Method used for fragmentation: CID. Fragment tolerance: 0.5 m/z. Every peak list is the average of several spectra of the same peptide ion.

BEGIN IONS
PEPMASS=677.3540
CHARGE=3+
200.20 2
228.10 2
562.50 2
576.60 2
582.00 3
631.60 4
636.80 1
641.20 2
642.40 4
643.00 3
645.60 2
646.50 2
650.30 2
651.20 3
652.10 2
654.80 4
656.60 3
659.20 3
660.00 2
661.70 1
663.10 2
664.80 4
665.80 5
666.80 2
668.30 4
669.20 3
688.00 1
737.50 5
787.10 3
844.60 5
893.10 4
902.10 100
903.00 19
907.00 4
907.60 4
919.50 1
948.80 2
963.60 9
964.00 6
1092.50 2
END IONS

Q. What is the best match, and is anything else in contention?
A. NIDDVVLVDKDEIC[Carbamidomethyl]AAIK
Est. probability: 0.99

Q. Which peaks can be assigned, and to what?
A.
| m/z | ion |
|---|---|
| 562.50 | y5 |
| 582.00 | y10²⁺ |
| 631.60 | y11²⁺ |
| 737.50 | y13²⁺ |
| 787.10 | y14²⁺ |
| 844.60 | y15²⁺ |
| 902.10 | y16²⁺ |
| 228.10 | b2 |
| 893.10 | y16-H2O²⁺ |
| 200.20 | a2 |

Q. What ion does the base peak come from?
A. That's y16²⁺ at m/z 902.10, in other words the last 16 residues (DDVVLVDKDEICAAIK), charge 2+.

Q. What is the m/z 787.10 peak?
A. The annotation at m/z 787.10 is y14²⁺, which stands for the last 14 residues (VVLVDKDEICAAIK), charge 2+.

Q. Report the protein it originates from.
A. Threonine dehydratase, mitochondrial (SPBC1677.03c, O94634), residues 342 to 359.

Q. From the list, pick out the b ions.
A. b2.